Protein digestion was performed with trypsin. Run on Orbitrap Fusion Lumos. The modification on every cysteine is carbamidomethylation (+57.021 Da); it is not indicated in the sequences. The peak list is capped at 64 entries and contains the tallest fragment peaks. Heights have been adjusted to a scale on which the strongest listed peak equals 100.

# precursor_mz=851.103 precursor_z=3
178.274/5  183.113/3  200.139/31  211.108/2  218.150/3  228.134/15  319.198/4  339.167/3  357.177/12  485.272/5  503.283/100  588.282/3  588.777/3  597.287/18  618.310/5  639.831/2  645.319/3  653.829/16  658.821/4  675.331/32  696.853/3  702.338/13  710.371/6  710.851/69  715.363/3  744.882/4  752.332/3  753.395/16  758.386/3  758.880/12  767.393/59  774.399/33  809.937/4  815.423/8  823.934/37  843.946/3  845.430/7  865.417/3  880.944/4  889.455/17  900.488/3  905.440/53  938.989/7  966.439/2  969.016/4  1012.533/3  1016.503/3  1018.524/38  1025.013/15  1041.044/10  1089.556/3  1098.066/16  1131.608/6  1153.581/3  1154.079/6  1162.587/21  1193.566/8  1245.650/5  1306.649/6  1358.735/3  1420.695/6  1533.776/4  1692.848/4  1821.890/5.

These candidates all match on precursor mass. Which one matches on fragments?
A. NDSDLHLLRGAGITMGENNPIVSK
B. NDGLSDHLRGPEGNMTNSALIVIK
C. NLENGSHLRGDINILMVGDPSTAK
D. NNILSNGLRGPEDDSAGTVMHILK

C, i.e. NLENGSHLRGDINILMVGDPSTAK. Series b and y, matched ions: 1 for A, 0 for B, 34 for C and 1 for D.

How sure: 0.99
Labelled peaks:
218.15: y2
319.20: y3
503.28: y5
618.31: y6
675.33: y7
774.40: y8
905.44: y9
1018.52: y10
1131.61: y11
1245.65: y12
1358.74: y13
843.95: y16^2
900.49: y17^2
969.02: y18^2
1012.53: y19^2
1041.04: y20^2
1098.07: y21^2
1162.59: y22^2
228.13: b2
357.18: b3
752.33: b7
865.42: b8
1193.57: b11
597.29: b11^2
1306.65: b12
653.83: b12^2
1420.70: b13
710.85: b13^2
1533.78: b14
767.39: b14^2
823.93: b15^2
889.46: b16^2
938.99: b17^2
1025.01: b19^2
485.27: y5-H2O
1089.56: y21-NH3^2
1153.58: y22-H2O^2
1154.08: y22-NH3^2
211.11: b2-NH3
339.17: b3-H2O
588.28: b11-H2O^2
588.78: b11-NH3^2
645.32: b12-NH3^2
702.34: b13-NH3^2
758.39: b14-H2O^2
758.88: b14-NH3^2
815.42: b15-NH3^2
880.94: b16-NH3^2
1016.50: b19-NH3^2
200.14: a2
845.43: p-NH3^3